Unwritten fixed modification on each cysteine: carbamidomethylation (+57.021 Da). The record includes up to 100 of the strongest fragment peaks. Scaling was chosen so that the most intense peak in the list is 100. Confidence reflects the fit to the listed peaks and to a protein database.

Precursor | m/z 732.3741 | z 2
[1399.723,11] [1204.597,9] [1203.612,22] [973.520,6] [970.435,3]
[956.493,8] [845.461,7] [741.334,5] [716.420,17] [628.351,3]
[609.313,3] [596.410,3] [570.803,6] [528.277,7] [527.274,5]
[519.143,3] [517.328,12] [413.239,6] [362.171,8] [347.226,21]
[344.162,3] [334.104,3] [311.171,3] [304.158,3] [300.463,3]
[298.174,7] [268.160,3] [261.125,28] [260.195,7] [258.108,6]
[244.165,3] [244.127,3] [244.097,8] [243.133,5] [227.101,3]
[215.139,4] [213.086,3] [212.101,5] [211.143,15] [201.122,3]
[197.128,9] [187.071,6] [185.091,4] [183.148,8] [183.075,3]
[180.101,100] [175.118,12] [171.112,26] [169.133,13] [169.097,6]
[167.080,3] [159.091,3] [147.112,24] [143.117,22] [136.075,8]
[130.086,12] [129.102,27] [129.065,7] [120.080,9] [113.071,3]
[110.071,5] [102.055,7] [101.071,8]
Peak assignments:
- 147.112: y1 +K
- 260.195: y2 +L
- 347.226: y3 +S
- 517.328: y5 +GL
- 716.420: y7 +AQ
- 845.461: y8 +E
- 973.520: y9 +Q
- 1203.612: y11 +TE
- 261.125: b2 +IM(+15.99)
- 362.171: b3 +T
- 129.102: y1-H2O
- 130.086: y1-NH3
- 628.351: y6-NH3
- 956.493: y9-NH3
- 197.128: b2-CH4SO
- 298.174: b3-CH4SO
- 344.162: b3-H2O
- 101.071: Imm-Q
- 102.055: Imm-E
Best match: IM(+15.99)TEQEAQGLSLK
Chance of being right: 99%
Calculated mass: 1462.7337 Da; Share of listed intensity explained: 39%; Bond coverage: 9 of 12; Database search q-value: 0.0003; Protein match: Spermine transporter (DASC09_050390, A0AAV5QSI1); Stretches of unproven order: I1-M2, A7-Q8, G9-L10

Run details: Protease used: trypsin. Spectra from Q Exactive. Multiply charged fragments may be listed at their singly charged m/z, since the data were charge-deconvoluted.